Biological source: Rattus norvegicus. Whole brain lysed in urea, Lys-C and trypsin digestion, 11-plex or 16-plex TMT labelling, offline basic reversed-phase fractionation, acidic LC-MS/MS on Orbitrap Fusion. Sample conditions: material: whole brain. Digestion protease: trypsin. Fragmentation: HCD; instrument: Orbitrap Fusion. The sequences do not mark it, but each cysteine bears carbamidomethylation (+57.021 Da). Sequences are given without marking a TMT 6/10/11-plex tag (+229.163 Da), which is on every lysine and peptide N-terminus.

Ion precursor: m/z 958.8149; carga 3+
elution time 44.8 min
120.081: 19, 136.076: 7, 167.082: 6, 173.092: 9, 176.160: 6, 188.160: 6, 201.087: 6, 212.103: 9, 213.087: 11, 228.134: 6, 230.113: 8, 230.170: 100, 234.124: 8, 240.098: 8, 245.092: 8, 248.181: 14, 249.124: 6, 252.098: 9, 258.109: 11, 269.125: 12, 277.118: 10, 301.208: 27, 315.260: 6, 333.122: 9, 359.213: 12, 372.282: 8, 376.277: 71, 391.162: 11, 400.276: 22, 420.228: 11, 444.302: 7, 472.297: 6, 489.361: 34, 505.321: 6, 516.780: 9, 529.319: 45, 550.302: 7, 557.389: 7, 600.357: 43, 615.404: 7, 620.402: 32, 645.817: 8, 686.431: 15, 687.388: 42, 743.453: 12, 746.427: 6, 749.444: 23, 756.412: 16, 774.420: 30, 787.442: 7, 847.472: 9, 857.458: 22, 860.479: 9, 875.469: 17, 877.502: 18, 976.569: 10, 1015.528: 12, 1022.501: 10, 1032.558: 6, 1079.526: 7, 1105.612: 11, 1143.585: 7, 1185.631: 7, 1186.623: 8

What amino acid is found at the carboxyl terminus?
Lysine (K)

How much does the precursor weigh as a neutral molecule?
2873.423 Da = 3 × (m/z − 1.00728).

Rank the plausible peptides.
AVEASSTM[Oxidation]GQTAENFEVQEMLK [0.99]

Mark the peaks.
* 120.08 = immonium F
* 173.09 = internal-TA
* 201.09 = internal-EA
* 212.10 = internal-QT-H2O
* 228.13 = internal-VQ
* 230.11 = internal-QT
* 230.17 = whole tag
* 240.10 = internal-QE-H2O
* 249.12 = internal-FE-CO
* 258.11 = internal-QE
* 277.12 = internal-FE
* 301.21 = b(1)
* 333.12 = internal-M[Oxidation]GQ
* 372.28 = a(2)
* 376.28 = y(1)
* 391.16 = internal-ENF
* 400.28 = b(2)
* 489.36 = y(2)
* 529.32 = b(3)
* 600.36 = b(4)
* 620.40 = y(3)
* 687.39 = b(5)
* 746.43 = a(6)
* 749.44 = y(4)
* 756.41 = b(6)-H2O
* 774.42 = b(6)
* 847.47 = a(7)
* 857.46 = b(7)-H2O
* 860.48 = y(5)-NH3
* 875.47 = b(7)
* 877.50 = y(5)
* 976.57 = y(6)
* 1015.53 = b(9)-CH4SO
* 1022.50 = b(8)
* 1079.53 = b(9)
* 1105.61 = y(7)
* 1143.59 = b(10)-CH4SO

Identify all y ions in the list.
y1, y2, y3, y4, y5, y6 and y7.

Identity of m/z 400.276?
The annotation at m/z 400.276 is b(2), which stands for the first 2 residues (AV), charge 1+.

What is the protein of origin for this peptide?
Sperm antigen with calponin homology and coiled-coil domains 1 (Specc1, A0A0G2K5D7), residues 564 to 585.